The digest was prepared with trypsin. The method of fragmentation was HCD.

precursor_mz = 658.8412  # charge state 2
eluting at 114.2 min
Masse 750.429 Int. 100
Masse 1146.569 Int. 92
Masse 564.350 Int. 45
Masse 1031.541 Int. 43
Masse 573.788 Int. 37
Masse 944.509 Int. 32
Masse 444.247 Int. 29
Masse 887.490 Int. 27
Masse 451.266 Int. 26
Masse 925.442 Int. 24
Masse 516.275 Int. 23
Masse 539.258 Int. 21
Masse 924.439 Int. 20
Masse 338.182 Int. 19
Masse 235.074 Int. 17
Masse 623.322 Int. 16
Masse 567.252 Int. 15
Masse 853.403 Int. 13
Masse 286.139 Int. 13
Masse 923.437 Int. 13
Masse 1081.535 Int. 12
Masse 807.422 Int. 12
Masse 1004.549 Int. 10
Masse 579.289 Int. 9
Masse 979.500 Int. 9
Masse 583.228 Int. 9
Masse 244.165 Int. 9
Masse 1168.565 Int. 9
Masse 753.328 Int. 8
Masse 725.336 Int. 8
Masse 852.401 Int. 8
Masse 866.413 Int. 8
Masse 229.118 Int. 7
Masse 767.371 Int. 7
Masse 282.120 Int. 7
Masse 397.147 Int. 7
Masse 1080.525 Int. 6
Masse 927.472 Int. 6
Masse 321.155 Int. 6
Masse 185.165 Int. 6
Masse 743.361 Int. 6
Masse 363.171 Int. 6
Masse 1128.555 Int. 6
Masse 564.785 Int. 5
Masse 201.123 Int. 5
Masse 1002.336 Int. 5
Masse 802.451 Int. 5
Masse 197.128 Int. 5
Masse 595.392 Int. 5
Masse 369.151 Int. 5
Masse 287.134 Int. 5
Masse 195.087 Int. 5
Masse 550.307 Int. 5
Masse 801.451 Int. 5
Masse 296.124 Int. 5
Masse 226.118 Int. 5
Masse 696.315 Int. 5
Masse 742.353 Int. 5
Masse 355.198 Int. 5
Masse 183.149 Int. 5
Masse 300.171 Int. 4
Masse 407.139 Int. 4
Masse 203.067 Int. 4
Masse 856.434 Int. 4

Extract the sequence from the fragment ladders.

Precursor at m/z 658.8412 and 2+, hence neutral mass 1315.668 Da.

Beginning at water plus a proton (19.018), read the y ions from the C-terminus:
y2 338.182: +319.164 = a gap that could be R + Y
y3 451.266: +113.084 = L/I
y4 564.350: +113.084 = L/I
y5 750.429: +186.079 = W
y6 887.490: +137.061 = H
y7 944.509: +57.019 = G
y8 1031.541: +87.032 = S
y9 1146.569: +115.028 = D
MH+ minus the last y ion: 170.11 = a gap that could be A + V, or G + L/I

b series, reading in from the N-terminus, initial value a proton (1.007):
b(n) 286.139: +285.132 = a gap that could be E + R, or V + W
b(n) 567.252: +281.113 = a gap, not read here
b(n) 753.328: +186.076 = W
b(n) 866.413: +113.085 = L/I
b(n) 979.500: +113.087 = L/I
Going from the last b ion to the whole peptide (MH+ minus water): 319.16 = a gap that could be R + Y

Sequence with mass gaps: <gap 170.11>DSGHWLL<gap 319.164>. I and L are not distinguished.

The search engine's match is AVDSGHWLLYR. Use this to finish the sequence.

170.11 = AV (calculated 170.106)
319.164 = YR (calculated 319.164)
The peptide's calculated mass is 1315.667 Da.

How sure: 0.99
Marked peaks:
m/z 338.182: y2
m/z 451.266: y3
m/z 564.350: y4
m/z 750.429: y5
m/z 887.490: y6
m/z 444.247: y6++
m/z 944.509: y7
m/z 1031.541: y8
m/z 516.275: y8++
m/z 1146.569: y9
m/z 573.788: y9++
m/z 623.322: y10++
m/z 286.139: b3
m/z 567.252: b6
m/z 753.328: b7
m/z 866.413: b8
m/z 979.500: b9
m/z 321.155: y2-NH3
m/z 1128.555: y9-H2O
m/z 564.785: y9-H2O++
m/z 539.258: a6
m/z 725.336: a7
m/z 195.087: int. GH
m/z 203.067: int. DS
m/z 282.120: int. SGH
m/z 300.171: int. WL
m/z 397.147: int. DSGH